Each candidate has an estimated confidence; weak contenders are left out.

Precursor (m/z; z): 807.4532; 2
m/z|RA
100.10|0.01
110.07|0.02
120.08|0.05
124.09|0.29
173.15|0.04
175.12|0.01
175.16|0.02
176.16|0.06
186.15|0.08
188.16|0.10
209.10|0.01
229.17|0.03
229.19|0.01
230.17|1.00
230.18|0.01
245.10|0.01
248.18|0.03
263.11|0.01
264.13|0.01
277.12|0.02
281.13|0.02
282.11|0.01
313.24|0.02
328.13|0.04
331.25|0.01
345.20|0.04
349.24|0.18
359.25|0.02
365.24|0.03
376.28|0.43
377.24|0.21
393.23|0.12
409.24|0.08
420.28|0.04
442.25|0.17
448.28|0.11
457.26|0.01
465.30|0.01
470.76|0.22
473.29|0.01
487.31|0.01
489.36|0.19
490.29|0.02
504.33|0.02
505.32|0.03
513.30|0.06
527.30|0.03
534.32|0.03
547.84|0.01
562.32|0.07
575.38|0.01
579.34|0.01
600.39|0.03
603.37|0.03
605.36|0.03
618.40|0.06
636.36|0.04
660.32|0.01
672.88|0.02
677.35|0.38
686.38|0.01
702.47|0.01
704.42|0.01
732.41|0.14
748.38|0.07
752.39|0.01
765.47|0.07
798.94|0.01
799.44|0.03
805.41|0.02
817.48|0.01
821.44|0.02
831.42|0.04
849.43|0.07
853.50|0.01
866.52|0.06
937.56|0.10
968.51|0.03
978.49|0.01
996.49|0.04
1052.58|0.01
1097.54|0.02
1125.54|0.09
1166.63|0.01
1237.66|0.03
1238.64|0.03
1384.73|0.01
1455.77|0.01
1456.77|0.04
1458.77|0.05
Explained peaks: intact tag at 230.17, y1 at 376.28, b2 at 442.25, y4 at 765.47, b5 at 849.43, y3 at 618.40, imm. F at 120.08, b6 at 996.49, b1 at 345.20, b5-18 at 831.42, b8 at 1238.64, y2 at 505.32, y3-18 at 600.39, a6 at 968.51, y1-17 at 359.25, a5 at 821.44, b6-18 at 978.49, y2-18 at 487.31, b4 at 686.38, p-17(2+) at 798.94
First choice: [TMT6plex]-DPLMYFIEK[TMT6plex]
Assignment confidence: secure
Monoisotopic mass: 1612.8940 Da
Explained intensity: 37%
Cleavages seen: 7 of 8
From protein: Myomesin 2 (Myom2, Q14BI5)
Position in protein: 540-548
Measured neutral mass: 1612.892 Da
Residues whose order the peaks leave open: L3-M4

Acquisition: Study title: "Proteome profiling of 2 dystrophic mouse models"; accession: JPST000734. The sample was obtained from Mus musculus. Sample conditions: strain: C57BL/6 background; material: tibialis anterior muscle; health: mixed: healthy and Duchenne muscular dystrophy models; time: 80 weeks of age; multiplexed genotypes: wild type, mdx, mdx52 (3 mice each); fraction: IEF fraction 43. Protein digestion was performed with trypsin. The mass spectrometer used was Q Exactive, with HCD as the fragmentation method.